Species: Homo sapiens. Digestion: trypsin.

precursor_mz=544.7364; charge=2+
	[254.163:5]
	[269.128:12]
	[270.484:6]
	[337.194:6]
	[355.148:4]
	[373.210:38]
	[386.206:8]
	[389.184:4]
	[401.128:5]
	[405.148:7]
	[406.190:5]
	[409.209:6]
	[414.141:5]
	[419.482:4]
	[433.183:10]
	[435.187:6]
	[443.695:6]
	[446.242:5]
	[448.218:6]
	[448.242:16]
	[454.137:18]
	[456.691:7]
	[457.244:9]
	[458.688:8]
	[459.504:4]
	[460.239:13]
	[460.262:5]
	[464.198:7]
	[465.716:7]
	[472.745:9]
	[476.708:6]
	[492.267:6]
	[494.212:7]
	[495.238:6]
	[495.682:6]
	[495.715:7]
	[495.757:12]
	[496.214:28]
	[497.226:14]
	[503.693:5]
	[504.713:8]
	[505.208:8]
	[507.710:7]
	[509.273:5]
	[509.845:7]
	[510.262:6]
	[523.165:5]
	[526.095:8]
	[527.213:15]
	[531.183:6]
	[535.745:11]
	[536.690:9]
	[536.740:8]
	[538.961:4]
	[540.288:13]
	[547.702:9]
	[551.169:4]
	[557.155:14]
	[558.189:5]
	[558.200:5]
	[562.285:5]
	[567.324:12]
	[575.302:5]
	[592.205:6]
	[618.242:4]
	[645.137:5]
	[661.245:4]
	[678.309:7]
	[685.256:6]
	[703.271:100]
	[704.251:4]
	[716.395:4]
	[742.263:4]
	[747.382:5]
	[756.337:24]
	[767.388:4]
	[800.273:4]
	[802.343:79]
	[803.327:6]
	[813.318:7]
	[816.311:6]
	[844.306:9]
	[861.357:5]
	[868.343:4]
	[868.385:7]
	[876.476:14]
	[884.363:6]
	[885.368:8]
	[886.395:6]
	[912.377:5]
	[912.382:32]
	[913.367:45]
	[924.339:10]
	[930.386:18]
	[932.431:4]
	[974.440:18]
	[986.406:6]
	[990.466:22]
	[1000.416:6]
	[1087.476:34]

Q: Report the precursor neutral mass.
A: Evaluating 2 × (m/z − 1.00728) gives 1087.458 Da.

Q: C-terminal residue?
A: Lysine, symbol K.

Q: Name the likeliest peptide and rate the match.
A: GTQVY[Phospho]SPEK
Conf.: near certain, 99%

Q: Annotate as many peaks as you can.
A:
ion	m/z
y3	373.210
y4	460.239
y5	703.271
y6	802.343
y7	930.386
b4	386.206
b7	813.318
y5-H2O	685.256
y7-H2O	912.382
y7-NH3	913.367
y7-H2O^2+	456.691
y8-NH3^2+	507.710
b3-H2O	269.128
b8-H2O	924.339
precursor-H3PO4^2+	495.757
internal-QVY[Phospho]S	558.200